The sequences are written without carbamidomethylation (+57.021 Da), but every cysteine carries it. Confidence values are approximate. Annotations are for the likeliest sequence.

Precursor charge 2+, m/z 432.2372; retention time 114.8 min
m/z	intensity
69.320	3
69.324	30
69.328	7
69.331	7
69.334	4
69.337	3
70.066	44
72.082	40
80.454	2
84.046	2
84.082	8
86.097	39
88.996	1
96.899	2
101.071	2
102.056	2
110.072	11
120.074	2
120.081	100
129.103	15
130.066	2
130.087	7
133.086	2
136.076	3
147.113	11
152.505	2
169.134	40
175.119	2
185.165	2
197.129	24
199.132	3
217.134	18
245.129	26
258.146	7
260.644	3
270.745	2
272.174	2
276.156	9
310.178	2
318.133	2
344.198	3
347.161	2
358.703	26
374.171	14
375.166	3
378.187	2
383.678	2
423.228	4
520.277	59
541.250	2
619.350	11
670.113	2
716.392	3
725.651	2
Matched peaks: 120.081 is immonium F | 520.277 is y4 | 70.066 is immonium P | 72.082 is immonium V | 169.134 is PV-CO internal | 245.129 is b2 | 358.703 is y6++ | 197.129 is PV internal | 217.134 is a2 | 129.103 is y1-H2O | 374.171 is PFQ(deam) internal | 619.350 is y5 | 147.113 is y1 | 276.156 is y2 | 84.082 is immonium K-NH3 | 130.087 is y1-NH3 | 258.146 is y2-H2O | 423.228 is y3 | 260.644 is y4++ | 716.392 is y6 | 344.198 is b3 | 310.178 is y5++
Rank 1: FPVPFQ(deam)K - very high, 99%
Modified residues: deamidation on Q6
Monoisotopic mass: 862.4589 Da
Error: +1.1 ppm
Bond coverage: 6 of 6
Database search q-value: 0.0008
Neutral mass: 862.460 Da
Residues whose order the peaks leave open: none

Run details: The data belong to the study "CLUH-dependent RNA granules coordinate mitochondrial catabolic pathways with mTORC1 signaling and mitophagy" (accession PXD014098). Derived from Mus musculus. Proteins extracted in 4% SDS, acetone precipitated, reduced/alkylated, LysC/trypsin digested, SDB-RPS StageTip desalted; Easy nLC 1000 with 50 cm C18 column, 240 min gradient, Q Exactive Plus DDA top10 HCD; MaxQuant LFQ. Protease for the digest: trypsin. Fragmentation type: HCD.